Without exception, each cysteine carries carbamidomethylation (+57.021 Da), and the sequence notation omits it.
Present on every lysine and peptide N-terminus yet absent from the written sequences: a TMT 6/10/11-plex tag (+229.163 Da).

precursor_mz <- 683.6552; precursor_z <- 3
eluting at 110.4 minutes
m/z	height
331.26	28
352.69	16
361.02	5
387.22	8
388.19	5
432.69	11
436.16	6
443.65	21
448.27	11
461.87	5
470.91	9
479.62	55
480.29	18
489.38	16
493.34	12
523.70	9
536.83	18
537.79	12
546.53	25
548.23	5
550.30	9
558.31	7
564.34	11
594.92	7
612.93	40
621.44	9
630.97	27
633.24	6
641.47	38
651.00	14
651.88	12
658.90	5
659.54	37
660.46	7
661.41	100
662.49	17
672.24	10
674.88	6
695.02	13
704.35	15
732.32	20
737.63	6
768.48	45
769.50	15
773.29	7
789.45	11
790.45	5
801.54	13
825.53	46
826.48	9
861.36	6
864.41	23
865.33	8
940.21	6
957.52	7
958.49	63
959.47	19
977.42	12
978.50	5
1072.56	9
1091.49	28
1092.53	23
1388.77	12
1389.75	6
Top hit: ECNACLNPEGNLCIR [0.99]
Mods: only the fixed ones; Elemental formula: C79[13C]4H138N25[15N]O28S3; Monoisotopic mass: 2047.9441 Da; Mass error: -0.1 ppm; Backbone bonds with an ion: 8 of 14; Order taken from the database: E1-N3, G10-L12, C13-R15
Assignments:
mz,ion
331.26,a1+
352.69,b4++
432.69,b5++
448.27,y3+
470.91,y8-H2O++
479.62,y8++
489.38,b6++
536.83,y9++
546.53,b7++
594.92,b8++
633.24,b3+
659.54,b9++
704.35,b4+
732.32,y6+
801.54,b12++
861.36,y7+
864.41,b5+
865.33,b5+ iso1
958.49,y8+
977.42,b6+
978.50,b6+ iso1
1072.56,y9+
1091.49,b7+
1092.53,b7+ iso1

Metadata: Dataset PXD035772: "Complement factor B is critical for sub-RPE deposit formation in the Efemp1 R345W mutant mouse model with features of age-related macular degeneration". organism=Mus musculus. Proteins were subjected to digestion with trypsin. Spectra from Orbitrap Fusion Lumos, fragmentation method CID. Fragment m/z values are accurate only to about 0.5.